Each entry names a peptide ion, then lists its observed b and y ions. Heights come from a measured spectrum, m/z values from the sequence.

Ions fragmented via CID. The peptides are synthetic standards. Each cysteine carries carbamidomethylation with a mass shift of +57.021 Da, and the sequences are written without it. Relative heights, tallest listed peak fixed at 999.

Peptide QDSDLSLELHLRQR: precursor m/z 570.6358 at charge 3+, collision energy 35
175.12:54(y(1))  230.14:21(y(3)++)  244.09:59(b(2))  303.18:12(y(2))  331.12:27(b(3))  355.21:44(y(5)++)  411.76:96(y(6)++)  446.15:19(b(4))
459.28:11(y(3))  476.28:118(y(7)++)  532.82:276(y(8)++)  559.24:999(b(5))  572.36:3(y(4))  576.34:427(y(9)++)  626.31:17(b(11)++)  632.88:267(y(10)++)
646.27:40(b(6))  690.39:110(y(11)++)  704.36:37(b(12)++)  709.42:22(y(5))  733.91:168(y(12)++)  759.35:21(b(7))  768.39:68(b(13)++)  791.42:153(y(13)++)
822.51:2(y(6))  888.39:10(b(8))  951.55:8(y(7))  1001.48:21(b(9))  1264.75:3(y(10))

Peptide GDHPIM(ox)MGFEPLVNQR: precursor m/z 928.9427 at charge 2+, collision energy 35
303.18:15(y(2))  310.11:142(b(3))  407.17:24(b(4))  417.22:188(y(3))  428.18:20(b(8)++)  516.29:101(y(4))  520.25:120(b(5))  530.28:19(y(9)++)
566.23:30(b(10)++)  629.37:132(y(5))  667.29:124(b(6))  669.32:55(y(11)++)  671.30:25(b(12)++)  726.43:999(y(6))  774.39:484(y(13)++)  798.33:310(b(7))
842.92:891(y(14)++)  855.35:440(b(8))  855.47:440(y(7))  900.43:526(y(15)++)  1002.42:342(b(9))  1002.54:342(y(8))  1059.56:600(y(9))  1131.46:496(b(10))
1190.60:243(y(10))  1228.51:20(b(11))  1337.63:231(y(11))  1341.60:60(b(12))  1440.67:166(b(13))  1450.72:107(y(12))  1547.77:500(y(13))  1554.71:33(b(14))
1682.77:34(b(15))  1799.86:3(y(15))

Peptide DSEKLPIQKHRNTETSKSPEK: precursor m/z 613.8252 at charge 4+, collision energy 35
187.11:19(y(3)++)  196.78:10(y(5)+++)  203.07:48(b(2))  225.79:28(y(6)+++)  259.48:18(y(7)+++)  276.16:26(y(2))  287.15:13(b(5)++)  302.49:12(y(8)+++)
332.11:56(b(3))  335.67:59(b(6)++)  336.17:7(y(9)+++)  338.19:47(y(6)++)  347.20:12(b(9)+++)  373.21:110(y(3))  374.19:51(y(10)+++)  388.71:137(y(7)++)
392.22:34(b(7)++)  392.88:7(b(10)+++)  426.22:10(y(11)+++)  453.23:25(y(8)++)  456.25:12(b(8)++)  460.20:300(b(4))  460.24:300(y(4))  471.91:332(y(12)+++)
514.61:80(y(13)+++)  520.29:22(b(9)++)  557.29:187(y(14)+++)  559.63:397(b(14)+++)  573.29:511(b(5))  588.34:331(y(5))  588.82:342(b(10)++)  593.31:999(b(15)+++)
594.99:143(y(15)+++)  622.32:98(b(16)+++)  627.34:582(y(16)+++)  638.83:192(y(11)++)  665.02:679(b(17)+++)  665.03:679(y(17)+++)  670.34:113(b(6))  675.37:177(y(6))
694.03:130(b(18)+++)  707.36:483(y(12)++)  707.73:951(y(18)+++)  723.89:51(b(12)++)  726.38:124(b(19)+++)  750.74:303(y(19)+++)  769.40:809(b(20)+++)  771.41:484(y(13)++)
774.42:220(b(13)++)  776.41:256(y(7))  779.76:82(y(20)+++)  783.42:312(b(7))  835.43:306(y(14)++)  838.94:242(b(14)++)  889.46:38(b(15)++)  891.98:49(y(15)++)
905.46:21(y(8))  911.48:98(b(8))  932.98:135(b(16)++)  940.50:81(y(16)++)  997.03:45(b(17)++)  997.04:45(y(17)++)  1006.51:25(y(9))  1039.58:101(b(9))
1040.54:48(b(18)++)  1120.55:11(y(10))  1125.61:2(y(19)++)  1153.59:1(b(20)++)  1169.13:1(y(20)++)  1176.64:2(b(10))  1276.65:1(y(11))

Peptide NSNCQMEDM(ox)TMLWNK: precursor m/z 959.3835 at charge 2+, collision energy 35
316.13:45(b(3))  447.24:999(y(3))  470.22:18(y(7)++)  476.16:189(b(4))  527.74:55(y(8)++)  560.32:974(y(4))  604.21:122(b(5))  691.36:330(y(5))
721.81:60(y(11)++)  735.25:221(b(6))  792.41:404(y(6))  801.82:363(y(12)++)  858.85:833(y(13)++)  864.30:150(b(7))  902.36:374(y(14)++)  939.44:513(y(7))
979.32:89(b(8))  1054.47:632(y(8))  1126.36:128(b(9))  1183.51:810(y(9))  1227.41:91(b(10))  1314.55:789(y(10))  1358.45:337(b(11))  1442.61:262(y(11))
1471.53:661(b(12))  1602.64:265(y(12))  1657.61:375(b(13))  1771.65:127(b(14))

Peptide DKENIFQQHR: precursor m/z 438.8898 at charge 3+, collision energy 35
156.59:22(y(2)++)  175.12:164(y(1))  220.62:25(y(3)++)  244.11:94(b(4)++)  244.13:94(b(2))  284.65:64(y(4)++)  300.65:15(b(5)++)  312.18:235(y(2))
358.19:384(y(5)++)  373.17:55(b(3))  374.19:64(b(6)++)  414.73:110(y(6)++)  440.24:21(y(3))  471.75:181(y(7)++)  487.21:128(b(4))  502.25:26(b(8)++)
536.27:999(y(8)++)  568.30:740(y(4))  570.78:47(b(9)++)  600.30:552(b(5))  600.32:552(y(9)++)  715.36:178(y(5))  747.37:97(b(6))  828.45:8(y(6))
875.43:22(b(7))  942.49:3(y(7))  1003.48:14(b(8))  1071.53:1(y(8))

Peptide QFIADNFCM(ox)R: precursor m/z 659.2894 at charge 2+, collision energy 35
276.13:139(b(2))  322.15:99(y(2))  372.15:547(y(5)++)  389.22:300(b(3))  460.26:97(b(4))  465.18:239(y(7)++)  482.18:396(y(3))  521.73:303(y(8)++)
575.28:145(b(5))  595.26:78(y(9)++)  629.25:384(y(4))  689.33:25(b(6))  743.30:782(y(5))  836.39:51(b(7))  858.32:842(y(6))  929.36:999(y(7))
996.42:10(b(8))  1042.44:434(y(8))  1143.46:27(b(9))  1189.51:10(y(9))